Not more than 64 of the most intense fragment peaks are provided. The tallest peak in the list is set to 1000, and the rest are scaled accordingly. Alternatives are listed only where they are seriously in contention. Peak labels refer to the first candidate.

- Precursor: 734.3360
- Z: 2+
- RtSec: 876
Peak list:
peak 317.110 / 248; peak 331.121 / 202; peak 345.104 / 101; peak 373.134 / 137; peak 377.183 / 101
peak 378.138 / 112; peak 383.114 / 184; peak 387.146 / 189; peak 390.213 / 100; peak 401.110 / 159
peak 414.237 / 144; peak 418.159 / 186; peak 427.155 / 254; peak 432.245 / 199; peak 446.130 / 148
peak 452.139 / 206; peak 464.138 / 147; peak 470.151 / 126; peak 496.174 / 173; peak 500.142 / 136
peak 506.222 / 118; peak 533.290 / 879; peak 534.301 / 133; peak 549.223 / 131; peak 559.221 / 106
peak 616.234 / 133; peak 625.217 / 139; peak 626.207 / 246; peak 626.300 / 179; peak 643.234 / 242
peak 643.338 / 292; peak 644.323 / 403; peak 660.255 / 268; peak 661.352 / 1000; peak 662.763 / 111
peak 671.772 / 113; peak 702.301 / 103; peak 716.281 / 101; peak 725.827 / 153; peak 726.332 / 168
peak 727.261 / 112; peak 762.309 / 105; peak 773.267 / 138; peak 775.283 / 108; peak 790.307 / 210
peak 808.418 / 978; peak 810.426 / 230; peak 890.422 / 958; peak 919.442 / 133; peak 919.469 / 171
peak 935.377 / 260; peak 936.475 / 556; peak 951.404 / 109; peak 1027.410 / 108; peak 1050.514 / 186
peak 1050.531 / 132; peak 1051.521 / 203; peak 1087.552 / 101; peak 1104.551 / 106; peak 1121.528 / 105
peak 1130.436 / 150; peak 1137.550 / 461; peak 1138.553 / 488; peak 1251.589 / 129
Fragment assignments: 432.245 y4, 533.290 y5 +T, 661.352 y6 +Q, 808.418 y7 +F, 936.475 y8 +Q, 1050.514 y9 +N, 1137.550 y10 +S, 1251.589 y11 +N, 626.300 y11++, 331.121 b3 +TDN, 418.159 b4 +S, 660.255 b6 +NQ, 935.377 b8 +FQ, 414.237 y4-H2O, 643.338 y6-H2O, 644.323 y6-NH3, 919.442 y8-NH3, 643.234 b6-NH3, 790.307 b7-NH3, 725.827 precursor-NH3++, 317.110 int. DNS, 377.183 int. FQT, 506.222 int. FQTE, 726.332 precursor-NH3++ isotope, 1051.521 y9 isotope, 1138.553 y10 isotope
Candidate: TDNSNQFQTEVGK 99%
PTMs: none
Formula: C60H94N18O25
Calculated mass: 1466.6638 Da
Error: -4.3 ppm
Matched intensity: 58%
Cleavages seen: 8 of 12
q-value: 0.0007
Source protein: Integrin beta-2 (Itgb2, P11835)
Measured neutral mass: 1466.657 Da
Cleavage: one end was not made by the enzyme
Residues whose order the peaks leave open: T1-D2, E10-K13

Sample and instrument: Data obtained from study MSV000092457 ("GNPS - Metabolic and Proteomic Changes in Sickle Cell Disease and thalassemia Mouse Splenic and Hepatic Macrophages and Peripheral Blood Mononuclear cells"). The origin of the sample is Mus musculus. Experimental condition: material: spleen macrophages; health: beta-thalassemia; genotype: Hbbth3/+ (heterozygous beta1/beta2 globin deletion). Enzyme: trypsin. Spectrometer: timsTOF Pro 2.